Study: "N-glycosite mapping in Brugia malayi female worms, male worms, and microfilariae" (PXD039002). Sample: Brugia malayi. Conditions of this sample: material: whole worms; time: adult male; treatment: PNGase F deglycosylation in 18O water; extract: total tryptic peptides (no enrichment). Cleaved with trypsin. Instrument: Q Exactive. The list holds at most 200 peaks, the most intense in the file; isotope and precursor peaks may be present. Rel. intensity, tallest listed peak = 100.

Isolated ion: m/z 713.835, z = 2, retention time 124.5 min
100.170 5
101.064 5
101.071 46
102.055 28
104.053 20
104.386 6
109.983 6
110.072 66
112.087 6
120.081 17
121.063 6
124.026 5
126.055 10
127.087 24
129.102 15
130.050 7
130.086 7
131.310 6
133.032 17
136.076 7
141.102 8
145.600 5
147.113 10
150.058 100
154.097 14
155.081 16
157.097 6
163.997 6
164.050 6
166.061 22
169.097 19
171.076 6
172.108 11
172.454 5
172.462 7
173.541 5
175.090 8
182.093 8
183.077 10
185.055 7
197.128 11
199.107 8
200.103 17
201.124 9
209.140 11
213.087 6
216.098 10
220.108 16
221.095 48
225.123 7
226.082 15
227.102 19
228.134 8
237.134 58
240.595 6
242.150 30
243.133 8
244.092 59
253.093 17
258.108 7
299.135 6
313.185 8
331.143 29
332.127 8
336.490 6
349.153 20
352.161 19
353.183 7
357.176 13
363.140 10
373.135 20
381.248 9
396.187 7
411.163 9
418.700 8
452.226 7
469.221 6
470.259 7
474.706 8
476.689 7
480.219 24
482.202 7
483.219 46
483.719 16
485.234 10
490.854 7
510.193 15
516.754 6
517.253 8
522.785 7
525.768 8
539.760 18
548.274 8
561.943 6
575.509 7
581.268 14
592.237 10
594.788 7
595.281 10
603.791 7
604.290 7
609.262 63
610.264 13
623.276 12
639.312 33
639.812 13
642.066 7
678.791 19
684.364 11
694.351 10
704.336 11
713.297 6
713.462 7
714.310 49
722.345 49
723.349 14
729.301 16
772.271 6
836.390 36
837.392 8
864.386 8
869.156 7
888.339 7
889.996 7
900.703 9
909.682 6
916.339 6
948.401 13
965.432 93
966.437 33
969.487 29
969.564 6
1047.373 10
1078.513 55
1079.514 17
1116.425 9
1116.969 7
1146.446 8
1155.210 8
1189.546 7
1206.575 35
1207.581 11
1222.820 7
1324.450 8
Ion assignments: 101.071 imm Q, 102.055 imm E, 104.053 imm M, 110.072 imm H, 150.058 y(1), 172.108 internal QA-CO, 200.103 internal QA, 209.140 a(2), 216.098 internal DQ-CO, 221.095 y(2), 225.123 internal EI-H2O, 228.134 internal IN, 237.134 b(2), 242.150 internal LQ, 243.133 internal EI, 244.092 internal DQ, 253.093 internal HD, 258.108 internal QE, 313.185 internal LQA, 331.143 y(3)-H2O, 332.127 y(3)-NH3, 349.153 y(3), 352.161 b(3), 357.176 internal EIN, 373.135 internal DQE, 418.700 b(7) 2+, 452.226 a(4), 470.259 internal INEL, 474.706 b(8)-NH3 2+, 480.219 b(4), 483.219 b(8) 2+, 483.719 b(8) 2+ isotope, 485.234 internal QEIN, 510.193 internal HDQE, 539.760 b(9) 2+, 581.268 a(5), 592.237 b(5)-NH3, 594.788 b(10)-H2O 2+, 595.281 b(10)-NH3 2+, 603.791 b(10) 2+, 604.290 b(10) 2+ isotope, 609.262 b(5), 610.264 b(5) isotope, 639.312 b(11) 2+, 639.812 b(11) 2+ isotope, 694.351 a(6), 704.336 b(6)-H2O, 722.345 b(6), 723.349 b(6) isotope, 836.390 b(7), 837.392 b(7) isotope, 948.401 b(8)-NH3, 965.432 b(8), 966.437 b(8) isotope, 1078.513 b(9), 1079.514 b(9) isotope, 1189.546 b(10)-NH3, 1206.575 b(10), 1207.581 b(10) isotope
Best match: VHDQEINELQAM (99%)
Modifications: none; Calculated monoisotopic mass: 1425.6558 Da; Matched intensity: 63%; Cleavages seen: 10 of 11; Protein match: Uncharacterized protein (Bm12386, A0A4E9F1V6); Position in protein: 972-983; Species: Brugia malayi; Order taken from the database: V1-H2